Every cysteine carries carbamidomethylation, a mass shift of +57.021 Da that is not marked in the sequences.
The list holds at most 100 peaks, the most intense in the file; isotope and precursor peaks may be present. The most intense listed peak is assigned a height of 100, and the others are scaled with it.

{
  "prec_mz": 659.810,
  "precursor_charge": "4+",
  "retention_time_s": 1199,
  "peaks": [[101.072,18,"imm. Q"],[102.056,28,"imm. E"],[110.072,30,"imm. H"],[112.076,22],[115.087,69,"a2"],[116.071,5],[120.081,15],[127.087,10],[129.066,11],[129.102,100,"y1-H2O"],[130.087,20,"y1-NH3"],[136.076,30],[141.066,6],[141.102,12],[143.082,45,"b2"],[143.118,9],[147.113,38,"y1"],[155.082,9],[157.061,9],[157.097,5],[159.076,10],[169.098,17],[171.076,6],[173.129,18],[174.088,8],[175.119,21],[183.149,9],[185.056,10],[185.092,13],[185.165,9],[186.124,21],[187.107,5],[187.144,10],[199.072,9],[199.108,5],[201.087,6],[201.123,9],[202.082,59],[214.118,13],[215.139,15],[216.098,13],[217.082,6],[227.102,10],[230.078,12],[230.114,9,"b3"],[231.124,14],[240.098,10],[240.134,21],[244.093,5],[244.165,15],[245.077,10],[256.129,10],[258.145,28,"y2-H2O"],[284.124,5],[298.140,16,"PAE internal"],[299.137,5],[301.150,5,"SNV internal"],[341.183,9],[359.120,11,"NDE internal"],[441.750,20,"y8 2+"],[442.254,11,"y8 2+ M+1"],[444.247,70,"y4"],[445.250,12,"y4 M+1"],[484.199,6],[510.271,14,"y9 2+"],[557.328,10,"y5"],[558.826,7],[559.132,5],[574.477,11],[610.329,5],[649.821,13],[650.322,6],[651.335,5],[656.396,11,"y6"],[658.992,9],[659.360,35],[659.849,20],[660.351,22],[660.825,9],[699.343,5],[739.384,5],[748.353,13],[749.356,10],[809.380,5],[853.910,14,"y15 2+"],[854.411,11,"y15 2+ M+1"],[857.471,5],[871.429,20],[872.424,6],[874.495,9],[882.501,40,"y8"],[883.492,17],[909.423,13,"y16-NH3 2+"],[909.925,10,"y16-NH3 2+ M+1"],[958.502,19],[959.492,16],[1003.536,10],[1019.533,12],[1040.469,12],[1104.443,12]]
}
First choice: AASNVNDEQDDEAEKHPEVLPAEK picked at isotope +1
ID confidence: high
Theoretical neutral mass: 2634.2045 Da; Bond coverage: 9 of 23; Protein's organism: Homo sapiens

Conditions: Taxon: Homo sapiens. Sample conditions: material: peripheral blood mononuclear cells; treatment: inflammatory stimulation; extract: cytoplasmic protein fraction; method: Q Exactive, shotgun LC-MS/MS. MS2 fragmentation method: HCD.